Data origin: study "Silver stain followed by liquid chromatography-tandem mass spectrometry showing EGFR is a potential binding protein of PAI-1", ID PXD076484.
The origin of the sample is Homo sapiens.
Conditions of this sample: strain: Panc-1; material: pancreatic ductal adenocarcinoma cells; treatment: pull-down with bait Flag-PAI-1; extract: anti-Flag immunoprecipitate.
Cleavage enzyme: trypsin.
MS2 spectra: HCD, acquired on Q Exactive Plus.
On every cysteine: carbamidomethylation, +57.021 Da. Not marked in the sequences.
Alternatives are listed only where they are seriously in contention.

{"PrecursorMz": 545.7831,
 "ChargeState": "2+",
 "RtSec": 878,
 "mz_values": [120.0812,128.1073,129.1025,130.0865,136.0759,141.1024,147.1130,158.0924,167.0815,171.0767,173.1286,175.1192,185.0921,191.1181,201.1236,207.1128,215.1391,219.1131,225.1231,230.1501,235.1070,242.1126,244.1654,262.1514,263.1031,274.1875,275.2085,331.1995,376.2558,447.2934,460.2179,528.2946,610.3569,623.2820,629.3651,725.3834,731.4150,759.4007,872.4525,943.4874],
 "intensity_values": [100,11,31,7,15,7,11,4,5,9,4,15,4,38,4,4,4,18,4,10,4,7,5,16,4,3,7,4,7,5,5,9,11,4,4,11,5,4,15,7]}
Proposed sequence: FAFDYATKK (almost certain, 99%)
Formula: C53H75N11O14
Monoisotopic mass: 1089.5495 Da
Share of listed intensity explained: 69%
Bonds covered: 8 of 8
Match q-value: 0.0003
Source protein: Isocitrate dehydrogenase [NAD] subunit beta, mitochondrial (IDH3B, O43837)
Measured neutral mass: 1089.552 Da
Fragment matches:
120.08,immonium F
129.10,y1-H2O
130.09,y1-NH3
136.08,immonium Y
147.11,y1
191.12,a2
207.11,int. YA-CO
219.11,b2
230.15,int. TK
235.11,int. YA
263.10,int. FD
275.21,y2
376.26,y3
447.29,y4
610.36,y5
725.38,y6
872.45,y7
943.49,y8